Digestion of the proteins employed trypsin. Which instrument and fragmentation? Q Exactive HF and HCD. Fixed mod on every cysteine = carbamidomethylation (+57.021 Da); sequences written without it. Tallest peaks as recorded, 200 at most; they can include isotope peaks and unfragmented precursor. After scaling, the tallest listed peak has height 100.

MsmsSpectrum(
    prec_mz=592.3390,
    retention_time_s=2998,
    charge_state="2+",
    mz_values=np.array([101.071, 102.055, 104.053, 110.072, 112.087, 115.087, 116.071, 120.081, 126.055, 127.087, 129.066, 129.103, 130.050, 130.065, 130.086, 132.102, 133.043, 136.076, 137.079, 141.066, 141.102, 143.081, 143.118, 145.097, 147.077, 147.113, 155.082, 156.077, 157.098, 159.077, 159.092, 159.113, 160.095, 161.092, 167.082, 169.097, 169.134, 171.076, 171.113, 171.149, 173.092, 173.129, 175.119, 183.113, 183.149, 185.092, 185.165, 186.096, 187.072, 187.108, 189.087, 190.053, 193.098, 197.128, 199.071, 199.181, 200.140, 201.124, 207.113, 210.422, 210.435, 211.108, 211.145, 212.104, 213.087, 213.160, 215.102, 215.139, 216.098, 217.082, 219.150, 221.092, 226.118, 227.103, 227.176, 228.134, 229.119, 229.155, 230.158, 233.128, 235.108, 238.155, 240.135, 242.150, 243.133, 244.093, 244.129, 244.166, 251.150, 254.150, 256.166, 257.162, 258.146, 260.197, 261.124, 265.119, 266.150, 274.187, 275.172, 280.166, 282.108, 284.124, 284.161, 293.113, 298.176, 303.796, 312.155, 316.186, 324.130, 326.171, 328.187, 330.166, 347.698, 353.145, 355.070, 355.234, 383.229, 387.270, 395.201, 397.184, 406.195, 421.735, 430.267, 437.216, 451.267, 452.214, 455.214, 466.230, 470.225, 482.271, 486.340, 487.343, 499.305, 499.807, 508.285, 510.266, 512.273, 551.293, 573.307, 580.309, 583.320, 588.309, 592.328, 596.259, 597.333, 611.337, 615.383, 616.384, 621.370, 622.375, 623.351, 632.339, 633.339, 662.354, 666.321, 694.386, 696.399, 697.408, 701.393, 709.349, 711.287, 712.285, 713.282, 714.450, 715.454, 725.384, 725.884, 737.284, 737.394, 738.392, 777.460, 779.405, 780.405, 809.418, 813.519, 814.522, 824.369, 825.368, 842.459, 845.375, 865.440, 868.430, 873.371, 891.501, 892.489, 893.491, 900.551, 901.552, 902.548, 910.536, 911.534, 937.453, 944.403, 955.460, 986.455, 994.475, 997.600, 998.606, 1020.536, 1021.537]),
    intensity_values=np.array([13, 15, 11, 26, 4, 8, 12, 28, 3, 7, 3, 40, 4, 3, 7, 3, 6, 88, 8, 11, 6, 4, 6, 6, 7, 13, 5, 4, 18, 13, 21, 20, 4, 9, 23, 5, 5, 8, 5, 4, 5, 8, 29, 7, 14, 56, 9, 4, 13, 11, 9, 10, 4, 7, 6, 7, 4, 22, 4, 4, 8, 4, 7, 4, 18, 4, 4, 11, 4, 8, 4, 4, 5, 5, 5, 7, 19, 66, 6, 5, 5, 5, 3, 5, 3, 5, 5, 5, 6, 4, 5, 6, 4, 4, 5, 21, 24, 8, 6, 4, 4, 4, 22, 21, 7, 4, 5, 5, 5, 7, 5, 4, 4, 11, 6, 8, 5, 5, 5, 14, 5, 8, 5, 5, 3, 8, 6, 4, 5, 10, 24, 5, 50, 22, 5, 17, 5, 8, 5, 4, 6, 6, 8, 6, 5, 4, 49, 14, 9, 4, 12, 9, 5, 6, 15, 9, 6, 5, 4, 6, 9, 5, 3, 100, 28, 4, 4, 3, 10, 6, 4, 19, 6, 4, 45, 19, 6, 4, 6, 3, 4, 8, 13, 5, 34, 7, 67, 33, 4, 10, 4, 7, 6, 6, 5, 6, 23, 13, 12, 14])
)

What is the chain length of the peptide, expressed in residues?
The peptide is 11 residues long.

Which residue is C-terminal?
R, arginine.

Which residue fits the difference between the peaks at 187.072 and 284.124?
It works out to 97.052, which fits proline (P) (residue mass 97.053).

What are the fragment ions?
102.055 [imm E], 112.087 [imm R-NH3], 159.077 [a2], 175.119 [y1], 187.072 [b2], 257.162 [y2-NH3], 266.150 [int. PSV-H2O], 274.187 [y2], 284.124 [b3], 284.161 [int. PSV], 328.187 [int. VVE], 353.145 [b4-H2O], 383.229 [int. PSVV], 387.270 [y3], 452.214 [b5-H2O], 470.225 [b5], 486.340 [y4], 487.343 [y4 13C], 499.305 [y9++], 499.807 [y9++ 13C], 512.273 [int. PSVVE], 611.337 [int. PSVVEV], 615.383 [y5], 616.384 [y5 13C], 714.450 [y6], 715.454 [y6 13C], 813.519 [y7], 814.522 [y7 13C], 900.551 [y8], 901.552 [y8 13C], 902.548 [y8 13C2], 997.600 [y9], 998.606 [y9 13C]

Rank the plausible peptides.
ADPSVVEVIVR (99%)

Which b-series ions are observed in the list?
b2, b3 and b5.

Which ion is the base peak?
The ion y6 gives the peak at m/z 714.450; it corresponds to the last 6 residues (VEVIVR), charge 1+.

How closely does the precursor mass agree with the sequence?
+2.2 ppm, based on a calculated m/z of 592.3377.